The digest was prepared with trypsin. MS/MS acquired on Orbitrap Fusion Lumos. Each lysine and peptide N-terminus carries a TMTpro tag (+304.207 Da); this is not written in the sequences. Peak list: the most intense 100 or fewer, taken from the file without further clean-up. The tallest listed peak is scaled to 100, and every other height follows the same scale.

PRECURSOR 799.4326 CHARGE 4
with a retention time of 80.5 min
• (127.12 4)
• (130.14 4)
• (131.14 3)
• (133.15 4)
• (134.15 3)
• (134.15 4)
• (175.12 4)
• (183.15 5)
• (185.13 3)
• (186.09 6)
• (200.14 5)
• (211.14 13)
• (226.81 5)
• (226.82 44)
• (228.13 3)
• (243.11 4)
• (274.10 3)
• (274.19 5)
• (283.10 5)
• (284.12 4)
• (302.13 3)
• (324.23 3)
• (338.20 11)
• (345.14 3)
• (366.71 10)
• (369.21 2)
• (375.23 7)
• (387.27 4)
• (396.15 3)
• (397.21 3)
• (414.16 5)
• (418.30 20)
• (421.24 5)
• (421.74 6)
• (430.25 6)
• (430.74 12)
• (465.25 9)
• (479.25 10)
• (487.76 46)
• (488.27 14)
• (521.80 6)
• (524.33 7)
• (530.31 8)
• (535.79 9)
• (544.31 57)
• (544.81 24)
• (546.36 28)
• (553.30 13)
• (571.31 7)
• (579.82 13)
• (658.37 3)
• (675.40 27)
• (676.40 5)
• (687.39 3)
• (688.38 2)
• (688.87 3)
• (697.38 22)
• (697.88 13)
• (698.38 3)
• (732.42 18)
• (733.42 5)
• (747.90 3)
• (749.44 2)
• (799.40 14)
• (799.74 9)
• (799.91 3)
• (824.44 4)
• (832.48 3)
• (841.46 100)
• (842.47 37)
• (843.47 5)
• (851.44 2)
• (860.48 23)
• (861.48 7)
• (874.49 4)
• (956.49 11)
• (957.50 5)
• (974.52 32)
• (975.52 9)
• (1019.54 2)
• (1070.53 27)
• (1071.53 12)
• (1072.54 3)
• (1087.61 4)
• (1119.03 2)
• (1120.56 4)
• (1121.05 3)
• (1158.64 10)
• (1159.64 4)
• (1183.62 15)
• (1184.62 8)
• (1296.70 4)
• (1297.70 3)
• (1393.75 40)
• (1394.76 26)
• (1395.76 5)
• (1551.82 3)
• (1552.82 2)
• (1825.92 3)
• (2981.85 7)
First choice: LQEGQNIALVSDAGTPLINDPGYHLVR (99%)
PTMs: only the fixed ones; Calculated mass: 3193.7056 Da; Error: -1.4 ppm; Explained intensity: 65%; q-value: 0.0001
Annotation: 175.12 y1; 274.19 y2; 387.27 y3; 524.33 y4; 687.39 y5; 841.46 y7; 421.24 y7++; 956.49 y8; 1070.53 y9; 1183.62 y10; 1296.70 y11; 1393.75 y12; 697.38 y12++; 465.25 y12+++; 747.90 y13++; 1551.82 y14; 418.30 b1; 546.36 b2; 675.40 b3; 732.42 b4; 860.48 b5; 974.52 b6; 1087.61 b7; 1158.64 b8; 824.44 y7-NH3; 688.87 y12-NH3++; 658.37 b3-NH3; 832.48 a5; 183.15 int(PL-CO); 185.13 int(IA); 186.09 int(GQ); 200.14 int(NI-CO); 211.14 int(PL); 228.13 int(NI); 243.11 int(QN); 274.10 int(SDA); 284.12 int(VSD-H2O); 302.13 int(VSD); 324.23 int(PLI); 345.14 int(DAGT); 369.21 int(GTPL); 553.30 int(PLIND); 127.12 reporter ion; 130.14 reporter ion; 131.14 reporter ion; 133.15 reporter ion; 134.15 reporter ion; 134.15 reporter ion; 676.40 b3 isotope; 697.88 y12++ isotope; 698.38 y12++ 2nd isotope; 733.42 b4 isotope; 842.47 y7 isotope; 843.47 y7 2nd isotope; 861.48 b5 isotope; 957.50 y8 isotope; 975.52 b6 isotope; 1071.53 y9 isotope; 1072.54 y9 2nd isotope; 1159.64 b8 isotope; 1184.62 y10 isotope; 1297.70 y11 isotope; 1394.76 y12 isotope; 1395.76 y12 2nd isotope; 1552.82 y14 isotope